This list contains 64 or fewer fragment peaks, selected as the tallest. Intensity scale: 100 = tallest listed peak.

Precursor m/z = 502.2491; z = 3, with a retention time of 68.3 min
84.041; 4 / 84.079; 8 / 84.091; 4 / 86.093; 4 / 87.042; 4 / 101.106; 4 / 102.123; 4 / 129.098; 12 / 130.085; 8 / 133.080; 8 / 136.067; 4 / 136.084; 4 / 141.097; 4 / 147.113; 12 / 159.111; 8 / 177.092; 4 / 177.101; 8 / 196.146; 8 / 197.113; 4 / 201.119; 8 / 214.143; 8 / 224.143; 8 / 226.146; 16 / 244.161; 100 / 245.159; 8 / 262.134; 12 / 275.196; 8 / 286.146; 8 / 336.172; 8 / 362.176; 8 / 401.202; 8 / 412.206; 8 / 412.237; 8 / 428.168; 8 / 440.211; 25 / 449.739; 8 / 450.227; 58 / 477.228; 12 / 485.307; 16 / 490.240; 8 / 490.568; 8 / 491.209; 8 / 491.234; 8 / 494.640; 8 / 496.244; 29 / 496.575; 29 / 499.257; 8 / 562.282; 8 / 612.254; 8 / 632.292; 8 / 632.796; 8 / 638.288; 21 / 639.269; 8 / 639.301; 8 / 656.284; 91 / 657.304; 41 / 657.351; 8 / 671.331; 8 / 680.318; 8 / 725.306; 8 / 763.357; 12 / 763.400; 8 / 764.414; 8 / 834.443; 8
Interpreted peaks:
y1 +K: 147.113
y2 +D: 262.134
y4 +NT: 477.228
y6 +TK[+57.0215]: 763.400
y7 +A: 834.443
y8++ +Y: 499.257
y10++ +HE: 632.292
b5: 671.331
b5++: 336.172
y1-NH3: 130.085
y11-NH3++: 680.318
b2-H2O: 224.143
b3-NH3: 362.176
b4-H2O: 490.240
b4-NH3: 491.234
b6-NH3: 725.306
p-H2O+++: 496.244
p-NH3+++: 496.575
imm. K-NH3: 84.079
imm. K: 101.106
y10++ isotope: 632.796
Top candidate: QLHEYATK[+57.0215]NTDK, probability 0.70 / none of these, probability 0.30

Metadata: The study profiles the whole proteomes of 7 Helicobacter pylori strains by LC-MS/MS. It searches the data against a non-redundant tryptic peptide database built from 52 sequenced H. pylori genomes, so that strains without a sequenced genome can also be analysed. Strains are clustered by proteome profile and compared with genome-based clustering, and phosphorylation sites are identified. Recorded for this sample: organism: Helicobacter pylori. Proteins were proteolysed with trypsin.